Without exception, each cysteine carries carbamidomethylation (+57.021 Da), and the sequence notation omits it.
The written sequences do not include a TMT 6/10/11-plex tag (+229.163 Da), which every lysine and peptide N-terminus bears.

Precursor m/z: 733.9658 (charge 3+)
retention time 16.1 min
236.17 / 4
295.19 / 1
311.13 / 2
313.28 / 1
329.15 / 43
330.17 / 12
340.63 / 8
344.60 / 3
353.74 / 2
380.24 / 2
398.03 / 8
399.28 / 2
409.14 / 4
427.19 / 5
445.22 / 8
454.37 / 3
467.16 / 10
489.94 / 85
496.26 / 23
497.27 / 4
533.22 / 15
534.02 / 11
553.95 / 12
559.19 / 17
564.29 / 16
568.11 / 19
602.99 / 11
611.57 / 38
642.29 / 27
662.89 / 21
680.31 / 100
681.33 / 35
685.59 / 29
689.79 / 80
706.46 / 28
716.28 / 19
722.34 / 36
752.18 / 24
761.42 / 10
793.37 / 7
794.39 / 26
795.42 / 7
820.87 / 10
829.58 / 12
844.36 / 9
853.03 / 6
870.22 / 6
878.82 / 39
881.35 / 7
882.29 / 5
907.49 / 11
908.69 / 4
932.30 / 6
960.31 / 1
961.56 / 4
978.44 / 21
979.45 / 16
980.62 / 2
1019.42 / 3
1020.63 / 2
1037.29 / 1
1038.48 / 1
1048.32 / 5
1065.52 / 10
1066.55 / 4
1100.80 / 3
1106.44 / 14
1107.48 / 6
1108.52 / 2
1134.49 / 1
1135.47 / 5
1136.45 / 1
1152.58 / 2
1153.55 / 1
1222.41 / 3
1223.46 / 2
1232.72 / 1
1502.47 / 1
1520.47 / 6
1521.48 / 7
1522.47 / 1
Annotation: 329.15 = y3, 496.26 = y4, 680.31 = y6, 340.63 = y6^2, 794.39 = y7, 881.35 = y8, 1048.32 = y9, 1135.47 = y10, 1222.41 = y11, 706.46 = b4, 353.74 = b4^2, 793.37 = b5, 907.49 = b6, 978.44 = b7, 489.94 = b7^2, 1065.52 = b8, 1152.58 = b9, 853.03 = b14^2, 311.13 = y3-H2O, 559.19 = y10-H2O^2, 602.99 = y11-H2O^2, 961.56 = b7-NH3, 568.11 = y10^2 or b9-H2O^2, 611.57 = b10-H3PO4^2 or y11^2, 497.27 = y4 iso1, 681.33 = y6 iso1, 795.42 = y7 iso1, 908.69 = b6 iso1, 979.45 = b7 iso1, 1066.55 = b8 iso1, 1136.45 = y10 iso1, 1153.55 = b9 iso1, 1223.46 = y11 iso1
Proposed peptide: M[Oxidation]ETVSNASSS[Phospho]SNPSS[Phospho]PGR
Estimated confidence: 75%
Alternatives: M[Oxidation]ETVSNASS[Phospho]SSNPSS[Phospho]PGR - 10%; M[Oxidation]ETVSNASSSS[Phospho]NPSS[Phospho]PGR - 10%; M[Oxidation]ETVSNASSS[Phospho]SNPS[Phospho]SPGR - 5%
Species: Homo sapiens
Precursor neutral mass: 2198.876 Da

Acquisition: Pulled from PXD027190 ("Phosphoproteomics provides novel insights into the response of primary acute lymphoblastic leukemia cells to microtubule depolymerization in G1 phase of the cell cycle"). Sampled organism(s): Homo sapiens. Conditions of this sample: strain: ALL-5 primary acute lymphoblastic leukemia cells; material: cells (G1 phase, elutriated); health: acute lymphoblastic leukemia; medium: Iscove's Modified Dulbecco's Medium with supplements; extract: phosphopeptide enriched (TiO2 and Fe-NTA). Proteolysis was carried out with trypsin. The measurements were made on Orbitrap Fusion Lumos. Fragment m/z values are accurate only to about 0.5.